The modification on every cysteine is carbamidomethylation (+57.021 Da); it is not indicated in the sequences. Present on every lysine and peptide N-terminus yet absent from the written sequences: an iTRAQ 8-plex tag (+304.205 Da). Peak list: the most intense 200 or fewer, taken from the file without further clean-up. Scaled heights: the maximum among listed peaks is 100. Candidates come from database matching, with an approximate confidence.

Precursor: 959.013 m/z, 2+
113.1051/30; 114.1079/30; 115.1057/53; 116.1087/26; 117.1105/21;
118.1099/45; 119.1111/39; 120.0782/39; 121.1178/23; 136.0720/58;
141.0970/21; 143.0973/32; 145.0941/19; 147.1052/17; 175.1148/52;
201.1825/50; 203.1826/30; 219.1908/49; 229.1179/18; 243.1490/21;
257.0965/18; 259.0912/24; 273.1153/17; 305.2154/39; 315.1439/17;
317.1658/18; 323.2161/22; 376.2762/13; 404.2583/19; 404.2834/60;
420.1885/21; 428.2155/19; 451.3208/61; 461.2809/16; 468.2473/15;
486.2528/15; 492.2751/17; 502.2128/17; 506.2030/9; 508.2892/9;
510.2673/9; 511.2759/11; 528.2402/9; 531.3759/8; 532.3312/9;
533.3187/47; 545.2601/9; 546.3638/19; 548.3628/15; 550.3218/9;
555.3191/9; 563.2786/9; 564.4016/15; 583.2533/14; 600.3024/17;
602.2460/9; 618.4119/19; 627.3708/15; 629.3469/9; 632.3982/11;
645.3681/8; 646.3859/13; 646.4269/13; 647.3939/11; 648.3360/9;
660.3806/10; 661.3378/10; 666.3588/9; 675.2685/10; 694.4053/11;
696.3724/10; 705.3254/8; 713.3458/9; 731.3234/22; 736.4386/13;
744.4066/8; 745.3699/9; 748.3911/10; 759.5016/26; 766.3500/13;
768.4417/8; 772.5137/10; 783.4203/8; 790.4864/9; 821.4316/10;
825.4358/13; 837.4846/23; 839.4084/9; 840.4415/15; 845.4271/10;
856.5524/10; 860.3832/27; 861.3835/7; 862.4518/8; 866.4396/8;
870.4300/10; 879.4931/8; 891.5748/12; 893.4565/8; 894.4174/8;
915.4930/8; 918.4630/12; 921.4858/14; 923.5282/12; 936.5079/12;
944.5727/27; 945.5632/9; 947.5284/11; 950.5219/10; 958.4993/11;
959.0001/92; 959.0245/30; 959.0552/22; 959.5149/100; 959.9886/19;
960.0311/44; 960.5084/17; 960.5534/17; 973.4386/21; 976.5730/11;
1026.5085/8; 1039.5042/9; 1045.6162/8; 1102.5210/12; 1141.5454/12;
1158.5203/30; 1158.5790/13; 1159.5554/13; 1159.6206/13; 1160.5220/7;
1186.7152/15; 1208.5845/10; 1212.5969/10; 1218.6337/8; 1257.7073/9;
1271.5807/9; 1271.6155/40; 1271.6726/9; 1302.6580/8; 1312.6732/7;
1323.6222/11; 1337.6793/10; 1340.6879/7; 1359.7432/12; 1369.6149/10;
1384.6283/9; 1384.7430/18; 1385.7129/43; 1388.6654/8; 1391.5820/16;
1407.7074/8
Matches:
#1 VELLGQIEMYFDR [99%]
PTMs: only the fixed ones
Elemental formula: C80[13C]7H137N20[15N]O25S
Calculated mass: 1916.0020 Da
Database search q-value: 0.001
Protein's organism: Arachis hypogaea
Residues the ladder does not order: G5-Q6, I7-E8, M9-R13
Peak annotations:
ion	m/z
y5	731.3234
y7	973.4386
y9	1158.5203
y10	1271.6155
b1	404.2834
b2	533.3187
b4	759.5016
b6	944.5727
b8	1186.7152
y2-NH3	273.1153
y3-NH3	420.1885
y4-NH3	583.2533
a3	618.4119
tag ion	305.2154
reporter ion	113.1051
reporter ion	114.1079
reporter ion	115.1057
reporter ion	116.1087
reporter ion	117.1105
reporter ion	118.1099
reporter ion	119.1111
reporter ion	121.1178

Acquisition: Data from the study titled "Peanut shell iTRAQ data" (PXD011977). The sample was obtained from Arachis hypogaea. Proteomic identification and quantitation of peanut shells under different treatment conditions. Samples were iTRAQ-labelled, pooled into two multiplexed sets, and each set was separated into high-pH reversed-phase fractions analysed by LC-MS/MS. Sample conditions: run type: fraction series; material: shell; extract: high-pH reversed-phase peptide fraction; itraq channels: mixed treatment conditions. For digestion, trypsin was used. Spectra were acquired on TripleTOF 5600.